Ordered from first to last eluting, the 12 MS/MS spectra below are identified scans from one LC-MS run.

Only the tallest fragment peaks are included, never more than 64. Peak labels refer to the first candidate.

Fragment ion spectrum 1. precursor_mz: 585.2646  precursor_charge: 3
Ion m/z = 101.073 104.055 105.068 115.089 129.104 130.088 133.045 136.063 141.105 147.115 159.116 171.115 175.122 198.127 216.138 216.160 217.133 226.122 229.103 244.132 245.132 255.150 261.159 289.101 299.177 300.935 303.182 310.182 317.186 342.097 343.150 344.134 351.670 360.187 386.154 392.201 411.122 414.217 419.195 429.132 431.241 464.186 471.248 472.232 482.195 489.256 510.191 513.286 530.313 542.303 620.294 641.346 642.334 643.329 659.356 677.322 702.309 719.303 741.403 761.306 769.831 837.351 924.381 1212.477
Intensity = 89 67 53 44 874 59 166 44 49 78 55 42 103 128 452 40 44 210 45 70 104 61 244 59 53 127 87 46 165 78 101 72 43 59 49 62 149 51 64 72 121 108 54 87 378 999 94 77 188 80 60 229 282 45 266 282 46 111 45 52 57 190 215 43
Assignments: 489.256 y4; 129.104 y1-H2O; 216.138 b2; 677.322 y6; 261.159 y2; 924.381 y8; 226.122 int PQ; 837.351 y7; 133.045 imm C(cam); 317.186 b3; 198.127 b2-H2O; 719.303 y12++; 245.132 y4++; 343.150 int PMN; 101.073 imm Q; 472.232 y4-NH3; 542.303 b5; 147.115 y1; 244.132 y2-NH3; 104.055 imm M; 392.201 y3; 620.294 y5; 130.088 y1-NH3; 289.101 int QC[Carbamidomethyl]; 769.831 y13++; 471.248 y4-H2O; 299.177 b3-H2O; 761.306 y13-NH3++; 386.154 int PQC[Carbamidomethyl]; 229.103 int MP; 351.670 b6++; 1212.477 y10
Candidates, best first:
- SKTPQC[Carbamidomethyl]QSC[Carbamidomethyl]GMPMNK, 99%
Protein: Putative zinc ribbon domain-containing protein (BTBSAS_50074, A0A1D2L4Q4)

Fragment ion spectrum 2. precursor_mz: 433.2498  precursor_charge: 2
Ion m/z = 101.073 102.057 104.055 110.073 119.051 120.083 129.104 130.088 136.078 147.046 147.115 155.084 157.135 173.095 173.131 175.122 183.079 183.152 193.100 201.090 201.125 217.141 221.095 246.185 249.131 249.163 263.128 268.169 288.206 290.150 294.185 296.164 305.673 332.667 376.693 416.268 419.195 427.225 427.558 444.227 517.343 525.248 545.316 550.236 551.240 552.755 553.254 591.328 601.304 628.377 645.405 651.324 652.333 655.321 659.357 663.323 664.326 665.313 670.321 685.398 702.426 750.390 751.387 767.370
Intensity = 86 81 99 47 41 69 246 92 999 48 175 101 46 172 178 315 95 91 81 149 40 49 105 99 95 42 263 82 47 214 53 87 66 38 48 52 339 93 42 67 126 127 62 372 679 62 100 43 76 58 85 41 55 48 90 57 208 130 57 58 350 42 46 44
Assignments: 136.078 imm Y; 702.426 y7; 129.104 y1-H2O; 147.115 y1; 517.343 y5; 221.095 b2; 246.185 y2; 130.088 y1-NH3; 101.073 imm Q; 645.405 y6; 193.100 a2; 628.377 y6-NH3; 685.398 y7-NH3
Candidates, best first:
- YGQSAIVK, 99%
Protein: Acyl-CoA thioesterase (yneP, A0A1D2KRE0)

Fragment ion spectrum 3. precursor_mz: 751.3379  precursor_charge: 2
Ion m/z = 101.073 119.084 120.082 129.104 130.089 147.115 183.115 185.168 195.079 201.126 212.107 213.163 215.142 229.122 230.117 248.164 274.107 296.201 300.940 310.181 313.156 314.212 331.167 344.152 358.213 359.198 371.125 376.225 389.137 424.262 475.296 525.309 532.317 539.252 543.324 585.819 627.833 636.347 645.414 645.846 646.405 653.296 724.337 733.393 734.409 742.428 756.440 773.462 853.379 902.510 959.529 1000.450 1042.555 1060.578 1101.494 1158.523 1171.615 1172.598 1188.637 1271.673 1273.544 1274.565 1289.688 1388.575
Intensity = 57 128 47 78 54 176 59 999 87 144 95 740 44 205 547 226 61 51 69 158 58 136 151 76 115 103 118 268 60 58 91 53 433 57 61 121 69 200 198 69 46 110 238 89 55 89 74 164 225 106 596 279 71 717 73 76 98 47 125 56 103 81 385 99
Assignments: 1000.450 y8; 724.337 y6; 853.379 y7; 229.122 b2; 147.115 y1; 310.181 y2; 201.126 a2; 653.296 y5; 1273.544 y11; 1388.575 y12; 129.104 y1-H2O; 344.152 b3; 1158.523 y10; 1101.494 y9; 539.252 y4; 130.089 y1-NH3; 120.082 imm F
Candidates, best first:
- IDDGTFEANNDYK, 99%
Protein: Ribonuclease 3 (rnc, A0A2X0QH57)
Probable second peptide in the scan: VITQTGEQLGVQTK, 2+, precursor 751.43. Ions: 213.163 b2; 248.164 y2; 314.212 b3; 376.225 y3; 475.296 y4; 532.317 y5; 543.324 b5; 773.462 y7; 902.510 y8; 959.529 y9; 1060.578 y10; 1188.637 y11; 1289.688 y12

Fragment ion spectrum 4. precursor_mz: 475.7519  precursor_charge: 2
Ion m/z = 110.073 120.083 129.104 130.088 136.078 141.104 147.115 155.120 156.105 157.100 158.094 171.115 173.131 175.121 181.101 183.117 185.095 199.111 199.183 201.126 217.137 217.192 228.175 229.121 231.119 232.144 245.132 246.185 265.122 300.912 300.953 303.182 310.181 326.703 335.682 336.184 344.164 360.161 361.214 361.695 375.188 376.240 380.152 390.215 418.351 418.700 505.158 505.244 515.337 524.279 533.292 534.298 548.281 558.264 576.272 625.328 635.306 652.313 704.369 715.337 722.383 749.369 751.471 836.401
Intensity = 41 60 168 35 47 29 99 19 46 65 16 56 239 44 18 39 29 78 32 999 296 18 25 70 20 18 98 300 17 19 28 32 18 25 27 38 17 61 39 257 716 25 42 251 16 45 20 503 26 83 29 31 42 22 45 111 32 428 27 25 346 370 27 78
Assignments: 201.126 a2; 722.383 y6; 246.185 y2; 361.695 y6++; 129.104 y1-H2O; 625.328 y5; 147.115 y1; 524.279 y4; 229.121 b2; 136.078 imm Y; 576.272 int PTYDV; 380.152 int TYD; 361.214 y3; 130.088 y1-NH3; 704.369 y6-H2O; 228.175 y2-H2O
Candidates, best first:
- DIPTYDVK, 98%
Probable second peptide in the scan: ISPFDSAGR, 2+, precursor 475.25. Ions: 175.121 y1; 232.144 y2; 303.182 y3; 390.215 y4; 505.244 y5; 652.313 y6; 749.369 y7; 836.401 y8

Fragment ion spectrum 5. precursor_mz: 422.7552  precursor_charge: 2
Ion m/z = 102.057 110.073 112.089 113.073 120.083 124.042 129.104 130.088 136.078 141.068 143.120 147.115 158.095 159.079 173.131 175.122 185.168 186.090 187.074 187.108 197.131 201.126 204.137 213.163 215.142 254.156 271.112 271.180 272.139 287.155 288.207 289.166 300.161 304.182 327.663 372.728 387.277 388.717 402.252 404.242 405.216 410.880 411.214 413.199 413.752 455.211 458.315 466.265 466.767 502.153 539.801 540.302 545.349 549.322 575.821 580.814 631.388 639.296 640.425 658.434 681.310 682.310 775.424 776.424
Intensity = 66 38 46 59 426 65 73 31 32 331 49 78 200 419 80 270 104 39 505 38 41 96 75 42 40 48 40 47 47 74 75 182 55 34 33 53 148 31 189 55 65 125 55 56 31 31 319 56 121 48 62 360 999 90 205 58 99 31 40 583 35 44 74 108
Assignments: 545.349 y5; 658.434 y6; 187.074 b2; 159.079 a2; 458.315 y4; 175.122 y1; 158.095 y1-NH3; 387.277 y3; 185.168 int VL-CO; 201.126 int LS; 173.131 int LS-CO; 288.207 y2; 102.057 imm E; 300.161 b3; 271.180 y2-NH3; 112.089 imm R-NH3; 213.163 int VL; 640.425 y6-H2O; 413.752 precursor-H2O++
Candidates, best first:
- GELSAVLR, 99%
Protein: DUF1456 domain-containing protein (BTBSAS_50117, A0A1D2LB35)

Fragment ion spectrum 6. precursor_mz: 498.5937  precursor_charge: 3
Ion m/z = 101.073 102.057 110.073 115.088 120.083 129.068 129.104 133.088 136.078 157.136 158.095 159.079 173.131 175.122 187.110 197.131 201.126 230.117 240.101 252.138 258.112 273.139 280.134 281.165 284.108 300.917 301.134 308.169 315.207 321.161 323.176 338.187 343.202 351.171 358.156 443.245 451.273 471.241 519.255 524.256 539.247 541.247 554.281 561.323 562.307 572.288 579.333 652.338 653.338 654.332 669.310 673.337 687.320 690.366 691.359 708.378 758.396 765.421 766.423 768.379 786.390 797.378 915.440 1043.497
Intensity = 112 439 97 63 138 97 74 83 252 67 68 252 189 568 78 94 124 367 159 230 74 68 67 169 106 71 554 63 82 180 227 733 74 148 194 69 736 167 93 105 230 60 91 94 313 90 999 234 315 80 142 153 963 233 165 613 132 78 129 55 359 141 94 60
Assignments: 579.333 y4; 687.320 b6; 451.273 y3; 338.187 y2; 708.378 y5; 175.122 y1; 301.134 b2; 102.057 imm E; 230.117 int EQ-CO; 786.390 b7; 562.307 y4-NH3; 136.078 imm Y; 690.366 y5-H2O; 358.156 b3; 321.161 y2-NH3; 471.241 b4; 240.101 int EQ-H2O; 669.310 b6-H2O; 758.396 a7; 101.073 imm Q; 110.073 imm H; 915.440 b8; 561.323 y4-H2O; 554.281 b5-H2O; 572.288 b5; 258.112 int EQ; 443.245 a4; 273.139 a2; 158.095 y1-NH3; 1043.497 b9; 768.379 b7-H2O
Candidates, best first:
- YHGLTDVEQIYR, 99%
Protein: Lysine--tRNA ligase (lysS, A0A291BXU3)

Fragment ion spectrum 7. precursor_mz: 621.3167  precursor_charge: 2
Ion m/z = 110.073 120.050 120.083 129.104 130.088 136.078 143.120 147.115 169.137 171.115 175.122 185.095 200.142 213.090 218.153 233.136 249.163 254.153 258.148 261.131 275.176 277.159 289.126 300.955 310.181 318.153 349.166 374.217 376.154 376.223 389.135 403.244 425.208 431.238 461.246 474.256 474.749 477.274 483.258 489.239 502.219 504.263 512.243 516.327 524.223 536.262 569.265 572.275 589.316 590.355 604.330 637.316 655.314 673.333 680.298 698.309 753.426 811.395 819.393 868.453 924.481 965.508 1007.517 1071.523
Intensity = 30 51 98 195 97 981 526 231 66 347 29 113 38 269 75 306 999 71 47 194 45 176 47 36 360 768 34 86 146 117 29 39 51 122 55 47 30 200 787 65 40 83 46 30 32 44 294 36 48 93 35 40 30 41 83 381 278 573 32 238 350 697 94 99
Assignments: 136.078 imm Y; 318.153 b3; 811.395 y7; 143.120 a2; 698.309 y6; 310.181 y2; 924.481 y8; 171.115 b2; 233.136 int IM[Oxidation]-CO; 569.265 y5; 147.115 y1; 129.104 y1-H2O; 261.131 int IM[Oxidation]; 431.238 b4; 1071.523 y9; 130.088 y1-NH3; 1007.517 y9-CH4SO; 374.217 int IM[Oxidation]I; 504.263 y9-CH4SO++; 680.298 y6-H2O; 254.153 b3-CH4SO; 425.208 y3; 589.316 precursor-CH4SO++; 512.243 y4; 536.262 y9++; 403.244 a4; 389.135 int EGSD
Candidates, best first:
- GIM[Oxidation]ILEGSDYK, 99%
Probable second peptide in the scan: YLPDYLTTQK, 2+, precursor 621.33. Ions: 275.176 y2; 277.159 b2; 376.223 y3; 477.274 y4; 489.239 b4; 590.355 y5; 753.426 y6; 868.453 y7; 965.508 y8

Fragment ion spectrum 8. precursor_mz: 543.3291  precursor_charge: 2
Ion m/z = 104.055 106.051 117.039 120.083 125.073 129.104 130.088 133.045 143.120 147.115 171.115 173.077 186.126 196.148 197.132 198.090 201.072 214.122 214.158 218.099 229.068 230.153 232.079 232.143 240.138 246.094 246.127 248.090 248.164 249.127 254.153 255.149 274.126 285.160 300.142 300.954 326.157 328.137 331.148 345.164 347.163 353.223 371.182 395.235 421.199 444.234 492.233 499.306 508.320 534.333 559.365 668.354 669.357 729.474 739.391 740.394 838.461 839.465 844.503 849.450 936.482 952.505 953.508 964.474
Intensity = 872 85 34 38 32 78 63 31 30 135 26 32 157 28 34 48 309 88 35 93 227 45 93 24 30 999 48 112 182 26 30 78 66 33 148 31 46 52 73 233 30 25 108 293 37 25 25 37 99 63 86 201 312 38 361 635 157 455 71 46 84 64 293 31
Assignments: 559.365 y5; 844.503 y8; 729.474 y7; 214.158 a2; 232.143 y2
Candidates, best first:
- QLDGITLIGR, 90%
Protein: HPr kinase/phosphorylase (hprK, A0A2X0QPX5)

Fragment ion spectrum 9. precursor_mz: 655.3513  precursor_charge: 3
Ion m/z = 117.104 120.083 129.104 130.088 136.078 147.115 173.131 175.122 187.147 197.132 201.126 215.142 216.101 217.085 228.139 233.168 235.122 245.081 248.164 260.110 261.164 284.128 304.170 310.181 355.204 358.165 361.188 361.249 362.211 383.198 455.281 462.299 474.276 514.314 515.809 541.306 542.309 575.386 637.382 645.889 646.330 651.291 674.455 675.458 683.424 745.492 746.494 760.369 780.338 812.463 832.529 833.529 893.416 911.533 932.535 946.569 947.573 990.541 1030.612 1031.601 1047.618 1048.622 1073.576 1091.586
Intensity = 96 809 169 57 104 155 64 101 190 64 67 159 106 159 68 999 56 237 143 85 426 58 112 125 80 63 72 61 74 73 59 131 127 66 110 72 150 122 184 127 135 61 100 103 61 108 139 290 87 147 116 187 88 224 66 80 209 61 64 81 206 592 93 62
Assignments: 760.369 y7; 245.081 b2; 217.085 a2; 646.330 y6; 474.276 y4; 175.122 y1; 1073.576 b10-H2O; 361.188 y3; 358.165 b3; 1091.586 b10; 990.541 b9
Candidates, best first:
- DEIAPHTLLTINGDIADR, 90%
Protein: tRNA-dihydrouridine synthase (dusC, A0A1D2KS62)
Probable second peptide in the scan: FLTNSAVLTITK, 2+, precursor 654.39. Ions: 147.115 y1; 248.164 y2; 261.164 b2; 361.249 y3; 362.211 b3; 462.299 y4; 575.386 y5; 674.455 y6; 745.492 y7; 832.529 y8; 946.569 y9; 1047.618 y10

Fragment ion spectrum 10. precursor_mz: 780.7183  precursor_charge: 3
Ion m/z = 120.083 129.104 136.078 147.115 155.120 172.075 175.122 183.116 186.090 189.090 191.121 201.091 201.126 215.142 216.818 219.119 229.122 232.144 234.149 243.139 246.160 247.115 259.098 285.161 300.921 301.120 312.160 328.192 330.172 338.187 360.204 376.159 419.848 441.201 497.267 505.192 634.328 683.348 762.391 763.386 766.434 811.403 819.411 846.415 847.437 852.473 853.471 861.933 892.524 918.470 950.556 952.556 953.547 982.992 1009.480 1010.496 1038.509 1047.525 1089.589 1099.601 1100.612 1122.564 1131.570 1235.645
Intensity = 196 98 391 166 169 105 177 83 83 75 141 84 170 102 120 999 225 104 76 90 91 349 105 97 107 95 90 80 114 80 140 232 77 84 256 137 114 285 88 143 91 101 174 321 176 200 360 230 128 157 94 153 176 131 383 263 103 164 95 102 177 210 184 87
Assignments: 219.119 a2; 136.078 imm Y; 1009.480 y7; 247.115 b2; 846.415 y6; 683.348 y5; 497.267 y4; 376.159 b3; 861.933 y14++; 229.122 int VE; 1122.564 y8; 175.122 y1; 201.126 int VE-CO; 1047.525 y17++; 918.470 y15++; 360.204 y3; 982.992 y16++; 259.098 int EE; 232.144 y2; 1038.509 y17-H2O++; 215.142 int IT; 811.403 y13++; 243.139 int EI; 312.160 b3-CH4SO; 1235.645 y9; 441.201 b4-CH4SO; 183.116 b2-CH4SO; 186.090 int GQ
Candidates, best first:
- M[Oxidation]VEEITNSGQLLYYWHQGR, 99%

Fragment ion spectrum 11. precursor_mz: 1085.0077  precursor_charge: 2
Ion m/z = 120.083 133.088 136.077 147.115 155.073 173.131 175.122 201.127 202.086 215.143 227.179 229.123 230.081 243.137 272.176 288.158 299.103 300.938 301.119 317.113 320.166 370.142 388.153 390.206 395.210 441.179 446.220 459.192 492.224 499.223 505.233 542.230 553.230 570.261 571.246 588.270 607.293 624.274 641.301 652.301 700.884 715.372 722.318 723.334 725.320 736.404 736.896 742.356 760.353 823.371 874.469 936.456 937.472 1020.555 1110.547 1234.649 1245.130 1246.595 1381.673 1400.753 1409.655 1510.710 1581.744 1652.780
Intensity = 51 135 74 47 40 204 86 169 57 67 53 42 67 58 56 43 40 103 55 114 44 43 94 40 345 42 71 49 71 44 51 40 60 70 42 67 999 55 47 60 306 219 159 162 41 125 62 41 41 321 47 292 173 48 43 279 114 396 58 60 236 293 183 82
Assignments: 1234.649 y11; 937.472 y8; 201.127 a2; 723.334 y6; 652.301 y5; 1381.673 y12; 120.083 imm F; 505.233 y4; 147.115 y1; 229.123 b2; 390.206 y3
Candidates, best first:
- DINDGC[Carbamidomethyl]IM[Oxidation]PSITIAFDDQK, 90%
Protein: DUF262 domain-containing protein (CNY62_09885, A0A291KHV5)

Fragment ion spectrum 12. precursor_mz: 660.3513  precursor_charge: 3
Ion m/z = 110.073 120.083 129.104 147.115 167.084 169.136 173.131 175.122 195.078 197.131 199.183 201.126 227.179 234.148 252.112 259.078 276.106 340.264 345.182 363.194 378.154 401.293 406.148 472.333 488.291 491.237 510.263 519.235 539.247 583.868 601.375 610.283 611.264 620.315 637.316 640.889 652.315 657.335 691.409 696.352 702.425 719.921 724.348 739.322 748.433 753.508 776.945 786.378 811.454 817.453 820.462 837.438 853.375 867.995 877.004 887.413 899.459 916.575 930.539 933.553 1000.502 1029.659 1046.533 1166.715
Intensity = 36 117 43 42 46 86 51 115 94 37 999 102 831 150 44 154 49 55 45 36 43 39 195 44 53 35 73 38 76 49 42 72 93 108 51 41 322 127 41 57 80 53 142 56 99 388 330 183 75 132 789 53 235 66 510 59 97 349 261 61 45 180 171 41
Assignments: 930.539 y8; 853.375 b8; 817.453 y7; 175.122 y1; 702.425 y6; 539.247 b5; 610.283 b6; 739.322 b7; 488.291 y4; 252.112 b2; 601.375 y5; 110.073 imm H
Candidates, best first:
- HNMGVAENPVLDTLELAR, 90%
Protein: DNA polymerase III PolC-type (polC, A0A1D2JQL0)

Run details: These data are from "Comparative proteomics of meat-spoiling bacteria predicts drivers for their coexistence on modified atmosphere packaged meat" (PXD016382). Recorded for this sample: material: bacterial cells; medium: meat simulation medium; time: exponential growth phase. Proteins were proteolysed with trypsin. Instrument: Q Exactive HF-X (fragmentation by HCD).